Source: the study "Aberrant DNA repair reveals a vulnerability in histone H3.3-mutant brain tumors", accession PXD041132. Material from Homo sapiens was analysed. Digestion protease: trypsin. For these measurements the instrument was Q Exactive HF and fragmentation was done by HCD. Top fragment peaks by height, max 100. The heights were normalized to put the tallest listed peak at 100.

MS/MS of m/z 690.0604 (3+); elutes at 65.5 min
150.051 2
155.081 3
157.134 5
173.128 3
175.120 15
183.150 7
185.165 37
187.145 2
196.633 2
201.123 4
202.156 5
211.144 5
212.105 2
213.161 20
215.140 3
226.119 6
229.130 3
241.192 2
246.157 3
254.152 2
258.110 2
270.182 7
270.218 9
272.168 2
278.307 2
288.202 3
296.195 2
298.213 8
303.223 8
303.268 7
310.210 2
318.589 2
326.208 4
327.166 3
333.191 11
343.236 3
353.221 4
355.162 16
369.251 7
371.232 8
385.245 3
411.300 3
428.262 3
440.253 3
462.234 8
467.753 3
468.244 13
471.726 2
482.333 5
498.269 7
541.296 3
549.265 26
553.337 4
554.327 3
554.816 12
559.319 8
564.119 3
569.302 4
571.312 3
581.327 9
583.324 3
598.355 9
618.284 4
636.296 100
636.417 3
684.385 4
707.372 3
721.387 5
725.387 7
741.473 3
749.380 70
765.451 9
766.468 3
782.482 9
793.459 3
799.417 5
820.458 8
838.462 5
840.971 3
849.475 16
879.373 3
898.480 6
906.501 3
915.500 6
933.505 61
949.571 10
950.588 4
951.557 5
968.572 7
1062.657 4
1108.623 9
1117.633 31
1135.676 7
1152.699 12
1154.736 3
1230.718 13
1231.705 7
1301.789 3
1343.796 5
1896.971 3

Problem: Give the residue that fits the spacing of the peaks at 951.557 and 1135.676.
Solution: Difference 184.119, in line with lysine (K) with propionylation (residue mass 184.121).

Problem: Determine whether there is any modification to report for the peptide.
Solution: Yes, list propionylation on K11 and propionylation on K12.

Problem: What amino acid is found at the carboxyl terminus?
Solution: The residue is arginine (R).

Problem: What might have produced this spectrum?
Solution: LVGTPGAELLK(+56.03)K(+56.03)ISSESAR (fairly high, 90%)

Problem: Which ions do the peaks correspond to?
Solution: int(PG) at 155.08 | int(IS-CO) at 173.13 | y1 at 175.12 | a2 at 185.17 | int(IS) at 201.12 | b2 at 213.16 | int(PGA) at 226.12 | y2-NH3 at 229.13 | y2 at 246.16 | int(GAE) at 258.11 | b3 at 270.18 | int(LK(+56.03)-CO) at 270.22 | int(LK(+56.03)) at 298.21 | int(TPGA) at 327.17 | y3 at 333.19 | a4 at 343.24 | b4-H2O at 353.22 | int(PGAE) at 355.16 | int(K(+56.03)K(+56.03)) at 369.25 | b4 at 371.23 | int(K(+56.03)IS) at 385.25 | int(LLK(+56.03)) at 411.30 | y4 at 462.23 | int(PGAEL) at 468.24 | int(LK(+56.03)K(+56.03)) at 482.33 | y5 at 549.27 | y9²⁺ at 559.32 | y6-H2O at 618.28 | y6 at 636.30 | precursor-NH3³⁺ at 684.39 | b8-H2O at 707.37 | b8 at 725.39 | y7 at 749.38 | b9-H2O at 820.46 | b9 at 838.46 | y15-NH3²⁺ at 840.97 | y15²⁺ at 849.48 | y8-H2O at 915.50 | y8 at 933.51 | b10 at 951.56 | y9 at 1117.63 | b11 at 1135.68 | y10 at 1230.72 | b12-H2O at 1301.79 | y11 at 1343.80

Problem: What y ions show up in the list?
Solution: y1, y2, y3, y4, y5, y6, y7, y8, y9, y10, y11 and y15.

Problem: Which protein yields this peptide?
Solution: Mitogen-activated protein kinase 14 (MAPK14, Q16539), residues 238 to 256.

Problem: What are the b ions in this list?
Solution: b2, b3, b4, b8, b9, b10 and b11.